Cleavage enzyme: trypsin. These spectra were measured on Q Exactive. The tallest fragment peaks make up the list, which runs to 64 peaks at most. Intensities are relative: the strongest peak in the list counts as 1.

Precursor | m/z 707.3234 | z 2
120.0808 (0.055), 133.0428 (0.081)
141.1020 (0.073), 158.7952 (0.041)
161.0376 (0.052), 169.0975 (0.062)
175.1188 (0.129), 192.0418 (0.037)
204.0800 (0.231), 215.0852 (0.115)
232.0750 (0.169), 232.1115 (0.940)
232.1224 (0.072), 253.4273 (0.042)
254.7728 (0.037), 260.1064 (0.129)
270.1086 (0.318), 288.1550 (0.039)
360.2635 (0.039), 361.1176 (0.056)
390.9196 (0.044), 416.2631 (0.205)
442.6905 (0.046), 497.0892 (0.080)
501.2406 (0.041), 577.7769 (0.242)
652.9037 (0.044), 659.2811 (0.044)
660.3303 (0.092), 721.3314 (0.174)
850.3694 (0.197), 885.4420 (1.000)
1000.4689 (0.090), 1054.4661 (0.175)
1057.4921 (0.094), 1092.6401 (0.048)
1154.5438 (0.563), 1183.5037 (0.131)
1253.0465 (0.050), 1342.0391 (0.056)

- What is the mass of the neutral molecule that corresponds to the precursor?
  1412.632 Da, where the mass equals 2 times (m/z − 1.00728).

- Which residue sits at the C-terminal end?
  Arginine, symbol R.

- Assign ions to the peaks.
  175.1188 is y1 +R; 416.2631 is y4 +GAL; 660.3303 is y6 +ED; 885.4420 is y8 +PQ; 1000.4689 is y9 +D; 1057.4921 is y10 +G; 1154.5438 is y11 +P; 577.7769 is y11++; 260.1064 is b2 +C(cam)V; 133.0428 is a1; 232.1115 is a2; 270.1086 is PGD internal

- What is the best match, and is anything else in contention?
  C(cam)VPGDPQEDGALR
Confidence: confident, 99%

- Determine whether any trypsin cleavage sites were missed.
  Zero.

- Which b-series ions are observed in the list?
  b2.

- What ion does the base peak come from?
  m/z 885.4420 represents y8, namely the last 8 residues (PQEDGALR), charge 1+.